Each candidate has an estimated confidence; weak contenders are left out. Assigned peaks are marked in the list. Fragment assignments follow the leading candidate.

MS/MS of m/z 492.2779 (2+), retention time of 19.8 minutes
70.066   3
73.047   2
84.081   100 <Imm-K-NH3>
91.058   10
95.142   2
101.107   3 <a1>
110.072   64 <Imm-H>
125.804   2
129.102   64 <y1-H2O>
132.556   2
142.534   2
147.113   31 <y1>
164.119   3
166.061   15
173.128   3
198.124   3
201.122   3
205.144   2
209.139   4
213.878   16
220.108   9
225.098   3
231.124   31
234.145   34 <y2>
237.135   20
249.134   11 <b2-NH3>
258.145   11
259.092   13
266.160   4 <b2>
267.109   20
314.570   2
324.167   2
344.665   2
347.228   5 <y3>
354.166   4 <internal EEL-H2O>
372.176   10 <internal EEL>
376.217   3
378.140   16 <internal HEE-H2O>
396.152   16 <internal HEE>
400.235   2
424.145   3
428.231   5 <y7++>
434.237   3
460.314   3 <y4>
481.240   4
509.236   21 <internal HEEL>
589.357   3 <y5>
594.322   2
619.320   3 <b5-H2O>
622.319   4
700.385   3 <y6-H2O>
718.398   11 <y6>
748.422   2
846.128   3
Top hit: KHEELLSK (confidence 99%)
PTMs: none
Molecular formula: C43H74N12O14
Calculated mass: 982.5447 Da
Precursor error: -3.6 ppm
Matched intensity: 66%
Bond coverage: 7 of 7
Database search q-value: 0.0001
Protein match: Nuclear segregation protein BFR1 (BFR1, P38934)
Protein positions: 412-419
Organism: Saccharomyces cerevisiae
Neutral mass: 982.541 Da

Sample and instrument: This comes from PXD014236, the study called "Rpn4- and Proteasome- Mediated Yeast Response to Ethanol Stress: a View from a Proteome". The sample originates from Saccharomyces cerevisiae. The sample: medium: YPD. enzyme=trypsin. The data come from Q Exactive HF.